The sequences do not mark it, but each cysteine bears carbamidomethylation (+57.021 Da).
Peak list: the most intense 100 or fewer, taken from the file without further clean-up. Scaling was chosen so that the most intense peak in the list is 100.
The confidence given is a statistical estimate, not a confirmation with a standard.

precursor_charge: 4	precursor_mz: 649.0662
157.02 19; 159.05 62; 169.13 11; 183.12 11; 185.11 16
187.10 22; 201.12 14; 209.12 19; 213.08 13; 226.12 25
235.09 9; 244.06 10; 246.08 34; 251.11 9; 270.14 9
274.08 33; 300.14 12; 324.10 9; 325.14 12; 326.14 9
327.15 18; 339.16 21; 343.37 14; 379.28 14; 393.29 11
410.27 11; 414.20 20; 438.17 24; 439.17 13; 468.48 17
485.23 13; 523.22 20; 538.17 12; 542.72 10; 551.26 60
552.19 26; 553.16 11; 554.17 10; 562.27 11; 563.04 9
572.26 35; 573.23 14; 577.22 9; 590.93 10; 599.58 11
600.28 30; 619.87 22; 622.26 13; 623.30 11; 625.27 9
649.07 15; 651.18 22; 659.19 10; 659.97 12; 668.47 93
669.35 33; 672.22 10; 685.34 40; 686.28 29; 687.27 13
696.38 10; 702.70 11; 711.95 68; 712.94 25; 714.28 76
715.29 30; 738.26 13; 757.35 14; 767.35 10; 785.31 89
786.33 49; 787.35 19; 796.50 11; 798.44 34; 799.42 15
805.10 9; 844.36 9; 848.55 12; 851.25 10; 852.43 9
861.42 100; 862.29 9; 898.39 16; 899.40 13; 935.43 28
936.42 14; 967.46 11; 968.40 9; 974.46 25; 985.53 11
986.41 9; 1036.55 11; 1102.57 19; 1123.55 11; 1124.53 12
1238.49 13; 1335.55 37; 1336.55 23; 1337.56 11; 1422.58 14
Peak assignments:
m/z 668.47: y13 2+
m/z 785.31: b8
m/z 714.28: b7
m/z 711.95: y14 2+
m/z 159.05: Imm-W
m/z 551.26: b6
m/z 786.33: b8 M+1
m/z 685.34: y7
m/z 1335.55: y13
m/z 572.26: y6
m/z 798.44: y8
m/z 715.29: b7 M+1
m/z 935.43: y9
m/z 552.19: b6 M+1
m/z 438.17: b5
m/z 1336.55: y13 M+1
m/z 619.87: y12 2+
m/z 523.22: a6
m/z 414.20: y4
m/z 209.12: b2
m/z 327.15: y3
m/z 898.39: b9 or b17 2+
m/z 799.42: y8 M+1
m/z 1422.58: y14
m/z 936.42: y9 M+1
m/z 757.35: a8 or y22 3+
m/z 343.37: y7 2+
m/z 573.23: y6 M+1
m/z 485.23: y5
m/z 848.55: y16 2+
m/z 562.27: y11 2+
m/z 393.29: b8 2+
m/z 985.53: b10
m/z 1123.55: y11
m/z 1036.55: y10
m/z 967.46: b10-H2O
m/z 767.35: b8-H2O
m/z 270.14: y2
m/z 805.10: y15 2+
m/z 324.10: b3
m/z 986.41: b10 M+1
Interpretation: AHDGGIYAISWSPDSTHLLSASGDK[Label:13C(6)15N(2)]
Confidence: almost certain
Close rivals: none found
Chemical formula: C107[13C]6H169N29[15N]2O39
Monoisotopic mass: 2592.2336 Da
Precursor error: +0.8 ppm
Explained intensity: 54%
Backbone bonds with an ion: 21 of 24
Source protein: WD repeat-containing protein 1 (WDR1, O75083)
Protein positions: 232-256
Taxon: Homo sapiens
Neutral mass: 2592.236 Da
Residues whose order the peaks leave open: A1-H2, D24-K25

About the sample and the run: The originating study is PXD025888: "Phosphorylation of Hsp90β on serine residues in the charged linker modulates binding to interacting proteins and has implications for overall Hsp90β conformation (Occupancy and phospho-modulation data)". Biological source: Homo sapiens. These spectra were measured on Orbitrap Fusion. Fragment masses are of low resolution, good to about 0.5 m/z.